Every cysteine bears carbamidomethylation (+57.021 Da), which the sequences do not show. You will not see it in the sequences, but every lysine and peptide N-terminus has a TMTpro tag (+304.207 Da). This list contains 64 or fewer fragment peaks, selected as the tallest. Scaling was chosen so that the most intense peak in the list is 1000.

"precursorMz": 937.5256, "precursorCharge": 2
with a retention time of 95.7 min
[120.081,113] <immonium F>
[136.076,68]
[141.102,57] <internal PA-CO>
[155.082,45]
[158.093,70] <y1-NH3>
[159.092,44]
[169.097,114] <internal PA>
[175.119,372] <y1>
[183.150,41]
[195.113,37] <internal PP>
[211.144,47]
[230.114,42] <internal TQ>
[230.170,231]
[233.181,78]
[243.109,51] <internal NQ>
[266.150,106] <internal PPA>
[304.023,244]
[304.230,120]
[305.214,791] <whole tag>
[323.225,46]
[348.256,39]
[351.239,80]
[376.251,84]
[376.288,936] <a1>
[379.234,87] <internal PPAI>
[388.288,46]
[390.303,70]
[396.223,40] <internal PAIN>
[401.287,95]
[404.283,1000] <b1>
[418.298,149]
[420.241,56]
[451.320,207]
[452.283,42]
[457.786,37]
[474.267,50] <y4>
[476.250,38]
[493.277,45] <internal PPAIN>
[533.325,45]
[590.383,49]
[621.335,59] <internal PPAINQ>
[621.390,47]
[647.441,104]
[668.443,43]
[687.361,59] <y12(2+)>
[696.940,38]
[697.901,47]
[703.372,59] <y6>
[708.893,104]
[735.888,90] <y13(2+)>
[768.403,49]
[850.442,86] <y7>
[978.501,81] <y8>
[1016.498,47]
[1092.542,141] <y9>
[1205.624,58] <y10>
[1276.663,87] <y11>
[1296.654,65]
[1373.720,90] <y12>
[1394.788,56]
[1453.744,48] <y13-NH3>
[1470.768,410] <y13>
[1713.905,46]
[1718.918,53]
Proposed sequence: VPPAINQFTQALDR 0.99
Modifications: only the fixed ones | Intensity explained: 66% | Bonds covered: 10 of 13 | Measured neutral mass: 1873.037 Da

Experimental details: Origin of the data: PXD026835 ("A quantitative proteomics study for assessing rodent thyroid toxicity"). Origin (species): Rattus norvegicus. Conditions of this sample: strain: Wistar (RjHan:WI), male; material: liver; fraction: 1. For digestion, trypsin was used. Run on Q Exactive HF, fragmented with HCD.